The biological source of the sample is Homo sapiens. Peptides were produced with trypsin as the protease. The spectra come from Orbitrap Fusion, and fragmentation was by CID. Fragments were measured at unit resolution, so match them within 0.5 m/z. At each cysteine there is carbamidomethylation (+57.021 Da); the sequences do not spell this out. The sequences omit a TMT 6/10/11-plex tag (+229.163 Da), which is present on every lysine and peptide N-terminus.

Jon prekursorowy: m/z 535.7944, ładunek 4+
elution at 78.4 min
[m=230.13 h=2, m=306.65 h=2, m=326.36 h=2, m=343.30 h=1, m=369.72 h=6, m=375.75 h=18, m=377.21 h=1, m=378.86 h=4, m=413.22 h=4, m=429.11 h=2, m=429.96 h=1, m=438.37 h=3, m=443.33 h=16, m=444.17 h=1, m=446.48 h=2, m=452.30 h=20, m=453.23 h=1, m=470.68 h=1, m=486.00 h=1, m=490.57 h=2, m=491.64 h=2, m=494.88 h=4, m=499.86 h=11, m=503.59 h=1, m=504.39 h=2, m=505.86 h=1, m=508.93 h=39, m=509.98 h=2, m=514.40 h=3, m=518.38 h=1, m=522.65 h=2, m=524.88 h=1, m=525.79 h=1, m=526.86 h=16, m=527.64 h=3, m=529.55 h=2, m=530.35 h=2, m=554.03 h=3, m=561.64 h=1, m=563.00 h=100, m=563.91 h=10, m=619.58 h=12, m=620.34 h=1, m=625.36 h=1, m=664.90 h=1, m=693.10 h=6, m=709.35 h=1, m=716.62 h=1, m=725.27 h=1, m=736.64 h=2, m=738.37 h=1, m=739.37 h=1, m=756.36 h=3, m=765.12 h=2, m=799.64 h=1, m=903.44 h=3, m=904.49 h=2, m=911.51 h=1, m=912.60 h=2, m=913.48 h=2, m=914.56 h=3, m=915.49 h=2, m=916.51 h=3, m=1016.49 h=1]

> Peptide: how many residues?
It contains 16 residues.

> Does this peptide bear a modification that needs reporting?
Nope.

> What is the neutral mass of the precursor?
Computed: 2139.148 Da. Method: (m/z − 1.00728) × 4.

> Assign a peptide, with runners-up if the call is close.
HASSGSFLPSANEHLK, almost certain

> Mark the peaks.
375.75 y8+++, 438.37 b2, 443.33 b7-H2O++, 452.30 b7++, 499.86 b8-H2O++, 508.93 b8++, 514.40 y7++, 554.03 y8-H2O++, 563.00 y8++, 619.58 y9++, 693.10 y10++, 756.36 b6, 903.44 b7, 904.49 b7 isotope